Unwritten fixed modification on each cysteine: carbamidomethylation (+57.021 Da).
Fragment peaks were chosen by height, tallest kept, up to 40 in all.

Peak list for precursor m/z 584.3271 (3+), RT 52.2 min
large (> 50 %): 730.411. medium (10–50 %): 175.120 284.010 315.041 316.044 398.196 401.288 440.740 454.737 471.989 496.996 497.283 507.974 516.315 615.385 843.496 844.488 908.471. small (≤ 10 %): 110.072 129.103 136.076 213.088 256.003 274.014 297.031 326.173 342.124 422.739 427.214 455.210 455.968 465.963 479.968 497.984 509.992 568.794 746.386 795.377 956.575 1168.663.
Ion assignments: imm H = 110.072; y1 = 175.120; PD internal = 213.088; PDL internal = 326.173; b3 = 342.124; b7++ = 398.196; y3 = 401.288; a4 = 427.214; b8++ = 454.737; b4 = 455.210; y4 = 516.315; b10++ = 568.794; y5 = 615.385; y6 = 730.411; b7 = 795.377; y7 = 843.496; b8 = 908.471; y8 = 956.575; y10 = 1168.663
Proposed peptide: M(+15.99)GHIKPDLIDVDLIR, probability 90%
PTMs: oxidation on M1; Molecular formula: C77H131N21O23S; Calculated mass: 1749.9447 Da; Precursor error: +8.4 ppm; Share of listed intensity explained: 59%; Neutral mass: 1749.959 Da; Residues the ladder does not order: M1-H3, P6-D7

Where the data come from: Organism(s): Homo sapiens. Enzyme: trypsin. Precursor fragmentation: HCD.